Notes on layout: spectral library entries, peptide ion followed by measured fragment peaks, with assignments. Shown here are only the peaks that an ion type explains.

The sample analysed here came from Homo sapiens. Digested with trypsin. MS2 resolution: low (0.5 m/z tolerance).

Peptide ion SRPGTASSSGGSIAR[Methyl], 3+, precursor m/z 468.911
260.2;998 "y2"
322.3;2140 "y7-18^2+"
329.3;1742 "b7^2+"
331.4;2452 "y7^2+"
373.0;4238 "y3 or b8^2+"
407.2;3996 "b9-18^2+"
416.4;10000 "b9^2+"
435.9;6707 "b10-18^2+"
444.8;8201 "b10^2+ or y10-18^2+"
460.0;9038 "y4"
517.2;7603 "y5"
518.2;3288 "y5 isotope"
573.4;2446 "b13^2+"
574.4;7071 "y6"
609.1;1474 "b14^2+"
661.4;1393 "y7"
744.5;1082 "b8"
ID confidence: 90%